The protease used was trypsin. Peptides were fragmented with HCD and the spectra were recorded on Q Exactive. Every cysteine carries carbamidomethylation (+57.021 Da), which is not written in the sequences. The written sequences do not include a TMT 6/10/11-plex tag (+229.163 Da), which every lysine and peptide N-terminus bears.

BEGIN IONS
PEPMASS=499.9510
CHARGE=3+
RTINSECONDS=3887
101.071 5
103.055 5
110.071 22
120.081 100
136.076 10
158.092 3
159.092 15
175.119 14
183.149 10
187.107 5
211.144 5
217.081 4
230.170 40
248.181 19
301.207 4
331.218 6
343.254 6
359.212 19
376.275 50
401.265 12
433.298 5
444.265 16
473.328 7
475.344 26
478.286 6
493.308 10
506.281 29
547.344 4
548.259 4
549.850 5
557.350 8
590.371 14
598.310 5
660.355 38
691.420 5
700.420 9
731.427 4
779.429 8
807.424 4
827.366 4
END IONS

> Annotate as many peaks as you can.
376.275 y1 +K | 475.344 y2 +V | 590.371 y3 +D | 691.420 y4 +T | 359.212 b1 +E | 506.281 b2 +F | 660.355 b4 +PG | 807.424 b5 +F | 331.218 a1 | 478.286 a2 | 779.429 a5 | 217.081 internal-TD | 120.081 immonium F | 230.170 tag ion

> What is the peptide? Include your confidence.
EFPGFTDVK
Est. probability: 0.99
Not ruled out: n/a

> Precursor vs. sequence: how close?
Calc. m/z 499.9500, error +2.1 ppm.

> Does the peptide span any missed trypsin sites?
Missed sites: 0.